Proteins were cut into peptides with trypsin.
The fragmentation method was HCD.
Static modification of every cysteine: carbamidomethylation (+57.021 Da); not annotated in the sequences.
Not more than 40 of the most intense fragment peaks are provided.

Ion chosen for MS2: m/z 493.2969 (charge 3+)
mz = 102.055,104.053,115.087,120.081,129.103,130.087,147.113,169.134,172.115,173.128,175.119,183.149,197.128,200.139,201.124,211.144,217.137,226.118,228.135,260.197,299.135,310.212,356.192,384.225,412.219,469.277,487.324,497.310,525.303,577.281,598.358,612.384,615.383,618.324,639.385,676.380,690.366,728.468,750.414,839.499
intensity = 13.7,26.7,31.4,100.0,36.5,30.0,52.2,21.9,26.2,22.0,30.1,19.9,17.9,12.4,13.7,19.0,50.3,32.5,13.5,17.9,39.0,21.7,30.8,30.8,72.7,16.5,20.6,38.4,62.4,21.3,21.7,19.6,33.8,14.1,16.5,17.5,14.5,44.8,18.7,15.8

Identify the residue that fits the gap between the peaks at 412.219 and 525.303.
The distance between the peaks is 113.084, which fits the residue mass of leucine or isoleucine (L/I), 113.084.

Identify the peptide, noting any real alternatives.
LPSNLPQLQNLIK, 99%

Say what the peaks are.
{"b4": 412.219, "b5": 525.303, "y1": 147.113, "y6": 728.468, "internal-PSN": 299.135, "a5": 497.310, "y1-H2O": 129.103, "y5": 615.383, "a4": 384.225, "internal-LQN": 356.192, "y1-NH3": 130.087, "y5-NH3": 598.358, "y4": 487.324, "a2": 183.149, "b2": 211.144, "b7": 750.414, "y2": 260.197, "internal-LQNL": 469.277, "y7-NH3": 839.499}

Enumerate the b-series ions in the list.
b2, b4, b5 and b7.